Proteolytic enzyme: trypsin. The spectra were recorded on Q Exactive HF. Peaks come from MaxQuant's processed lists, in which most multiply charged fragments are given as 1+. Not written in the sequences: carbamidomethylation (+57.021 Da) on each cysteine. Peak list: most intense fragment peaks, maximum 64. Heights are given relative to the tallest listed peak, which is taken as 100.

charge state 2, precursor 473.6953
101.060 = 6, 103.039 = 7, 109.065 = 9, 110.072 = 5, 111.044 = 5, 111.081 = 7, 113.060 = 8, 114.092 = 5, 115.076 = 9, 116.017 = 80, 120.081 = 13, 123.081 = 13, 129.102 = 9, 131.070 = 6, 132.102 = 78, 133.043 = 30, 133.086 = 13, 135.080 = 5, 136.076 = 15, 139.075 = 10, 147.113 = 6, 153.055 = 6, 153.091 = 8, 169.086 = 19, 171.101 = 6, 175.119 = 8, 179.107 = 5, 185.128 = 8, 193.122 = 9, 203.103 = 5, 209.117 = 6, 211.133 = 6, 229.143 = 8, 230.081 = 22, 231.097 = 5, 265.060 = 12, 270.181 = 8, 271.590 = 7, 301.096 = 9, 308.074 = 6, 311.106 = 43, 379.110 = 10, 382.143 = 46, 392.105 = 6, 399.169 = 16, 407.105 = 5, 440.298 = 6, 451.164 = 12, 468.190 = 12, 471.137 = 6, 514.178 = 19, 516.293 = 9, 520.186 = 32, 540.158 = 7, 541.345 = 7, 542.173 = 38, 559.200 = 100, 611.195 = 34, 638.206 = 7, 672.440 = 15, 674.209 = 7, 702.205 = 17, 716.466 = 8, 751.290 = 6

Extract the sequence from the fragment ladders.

With a charge of 2+, the precursor at m/z 473.6953 amounts to 945.376 Da as a neutral molecule.

Take a proton (1.007) as the start and read the b series from the N-terminus:
b2 311.106: +310.099 = possibly M(+15.99) + Y
b3 382.143: +71.037 = A
b4 542.173: +160.030 = C(+57.02)
b5 702.205: +160.032 = C(+57.02)
From: last b ion; to: whole peptide (MH+ - H2O); difference: 226.17 = possibly L/I + L/I

Putting the steps together: <310.099>ACC<226.17>. This is not a full sequence.

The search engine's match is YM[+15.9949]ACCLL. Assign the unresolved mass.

YM[+15.9949] weighs 310.099, for the gap of 310.099.
LL weighs 226.168, for the gap of 226.17.
Its calculated mass is 945.376 Da, and the precursor gives 945.376.

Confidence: very high, 98%
Ion assignments:
y1	132.102
b2	311.106
b3	382.143
b4	542.173
b5	702.205
y1-H2O	114.092
b5-CH4SO	638.206
b6-CH4SO	751.290
a4	514.178
a5	674.209
internal-M[+15.9949]AC	379.110
internal-ACC	392.105
immonium C(cam)	133.043
immonium Y	136.076